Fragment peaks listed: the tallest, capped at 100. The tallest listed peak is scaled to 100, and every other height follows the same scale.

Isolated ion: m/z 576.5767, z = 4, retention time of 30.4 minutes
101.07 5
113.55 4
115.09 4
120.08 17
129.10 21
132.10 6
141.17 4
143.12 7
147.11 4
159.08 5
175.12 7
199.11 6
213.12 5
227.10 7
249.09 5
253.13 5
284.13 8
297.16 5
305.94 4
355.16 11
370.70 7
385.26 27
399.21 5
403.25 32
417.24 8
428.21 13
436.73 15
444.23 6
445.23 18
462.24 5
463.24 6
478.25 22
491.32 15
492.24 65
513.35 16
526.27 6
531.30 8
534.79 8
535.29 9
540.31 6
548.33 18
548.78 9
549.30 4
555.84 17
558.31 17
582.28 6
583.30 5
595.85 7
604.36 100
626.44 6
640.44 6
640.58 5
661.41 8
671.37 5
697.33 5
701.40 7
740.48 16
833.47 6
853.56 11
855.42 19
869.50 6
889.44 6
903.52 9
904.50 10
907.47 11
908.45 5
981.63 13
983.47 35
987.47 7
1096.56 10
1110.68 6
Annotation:
y(1) 175.12
y(3) 385.26
y(4) 513.35
y(5) 626.44
y(6) 740.48
y(7) 853.56
y(9) 981.63
y(9)++ 491.32
y(10) 1110.68
y(10)++ 555.84
y(11)++ 604.36
y(11)+++ 403.25
b(6)++ 370.70
b(7) 855.42
b(7)++ 428.21
b(8) 983.47
b(8)++ 492.24
b(9) 1096.56
b(9)++ 548.78
y(11)-NH3++ 595.85
y(16)-H2O++ 903.52
a(2) 159.08
int. PE-CO 199.11
int. PE 227.10
int. PEG 284.13
int. PEGA 355.16
imm. Q 101.07
imm. F 120.08
Top hit: DAHRIFDQIPEGALNIKPIR
Estimated confidence: confident, 99%
Also possible: none
Modified residues: none
Theoretical neutral mass: 2302.2546 Da
Matched intensity: 60%
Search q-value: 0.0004
Stretches of unproven order: D1-F6, G12-A13, P18-I19

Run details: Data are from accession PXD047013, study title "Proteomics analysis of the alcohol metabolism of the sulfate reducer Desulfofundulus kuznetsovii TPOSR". Sample source (organism): Desulfofundulus sp. TPOSR. Conditions of this sample: strain: TPOSR (DSM 110707); genome: GCF_011393055.1; material: cells; treatment: methanol (20 mM) as electron donor; time: mid-exponential phase. Peptides were generated by digestion with trypsin. These are HCD spectra acquired on Orbitrap Exploris 480.